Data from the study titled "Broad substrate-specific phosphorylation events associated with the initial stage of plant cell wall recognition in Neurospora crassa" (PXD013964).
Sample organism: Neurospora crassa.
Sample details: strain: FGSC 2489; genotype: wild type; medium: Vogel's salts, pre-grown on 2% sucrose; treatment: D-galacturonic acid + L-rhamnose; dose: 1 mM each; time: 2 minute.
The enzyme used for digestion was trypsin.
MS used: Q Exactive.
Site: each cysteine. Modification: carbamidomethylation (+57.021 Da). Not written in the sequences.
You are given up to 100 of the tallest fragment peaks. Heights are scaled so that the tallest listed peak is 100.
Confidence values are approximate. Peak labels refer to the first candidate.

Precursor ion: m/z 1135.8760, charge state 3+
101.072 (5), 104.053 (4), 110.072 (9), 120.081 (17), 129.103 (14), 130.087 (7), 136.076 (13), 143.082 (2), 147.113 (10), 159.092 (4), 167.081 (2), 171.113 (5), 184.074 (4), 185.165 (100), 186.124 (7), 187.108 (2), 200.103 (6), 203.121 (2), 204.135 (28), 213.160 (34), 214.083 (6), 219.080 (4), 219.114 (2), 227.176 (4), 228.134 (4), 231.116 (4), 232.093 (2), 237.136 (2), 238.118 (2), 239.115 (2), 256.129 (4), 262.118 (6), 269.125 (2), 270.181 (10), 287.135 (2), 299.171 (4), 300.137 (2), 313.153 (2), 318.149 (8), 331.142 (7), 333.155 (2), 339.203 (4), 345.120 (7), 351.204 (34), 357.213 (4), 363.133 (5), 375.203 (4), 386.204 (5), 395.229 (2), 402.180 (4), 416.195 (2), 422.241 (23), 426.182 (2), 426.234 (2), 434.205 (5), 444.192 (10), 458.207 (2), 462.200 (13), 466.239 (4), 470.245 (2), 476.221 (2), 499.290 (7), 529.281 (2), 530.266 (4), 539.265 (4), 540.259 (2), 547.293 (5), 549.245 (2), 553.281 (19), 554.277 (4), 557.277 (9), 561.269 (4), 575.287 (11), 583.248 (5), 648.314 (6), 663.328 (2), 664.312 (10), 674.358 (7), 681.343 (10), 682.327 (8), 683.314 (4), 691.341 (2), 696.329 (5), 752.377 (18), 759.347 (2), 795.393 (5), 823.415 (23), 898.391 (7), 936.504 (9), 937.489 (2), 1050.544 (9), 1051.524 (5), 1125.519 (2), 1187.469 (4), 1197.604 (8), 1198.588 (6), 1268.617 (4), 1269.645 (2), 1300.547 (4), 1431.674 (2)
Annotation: 185.17 [a(2)]; 213.16 [b(2)]; 351.20 [y(3)]; 204.14 [y(2)]; 823.42 [y(8)]; 422.24 [y(4)]; 553.28 [y(5)]; 752.38 [y(7)]; 120.08 [immonium F]; 129.10 [y(1)-H2O]; 136.08 [immonium Y]; 575.29 [b(6)]; 147.11 [y(1)]; 681.34 [y(6)]; 270.18 [b(3)]; 664.31 [y(6)-NH3]; 557.28 [b(6)-H2O]; 110.07 [immonium H]; 936.50 [y(9)]; 1050.54 [y(10)]; 318.15 [SMV internal]; 1197.60 [y(11)]; 130.09 [y(1)-NH3]; 331.14 [AQM internal]; 674.36 [b(7)]; 186.12 [y(2)-H2O]; 214.08 [GSS-H2O internal]; 200.10 [AQ internal]; 262.12 [FN internal]; 363.13 [GSSM internal]; 171.11 [IG internal]; 101.07 [immonium Q]; 547.29 [a(6)]; 357.21 [b(4)]; 104.05 [immonium M]; 228.13 [NL internal]; 375.20 [FNL internal]; 402.18 [AAQM internal]; 339.20 [b(4)-H2O]; 219.08 [SM internal]; 231.12 [MV internal]; 299.17 [NLA internal]; 187.11 [y(2)-NH3]; 219.11 [AF internal]; 300.14 [SMV-H2O internal]; 203.12 [MV-CO internal]; 143.08 [AA internal]; 239.12 [TH internal]; 232.09 [GSS internal]; 426.23 [b(5)-H2O]; 333.16 [AFN internal]; 237.14 [HV internal]
Possible identities:
1. VIGSSMVITDGATHVTDSSDYAFNLAAQMAFGK isolated at M+1 | 60%
2. VIGSSMVITDGATHVTDSSDYAFN[+0.9840]LAAQMAFGK | 25%
3. something else | 15%
From protein: Elongation factor G, mitochondrial (mef1, Q7SH14)
Location: 660-692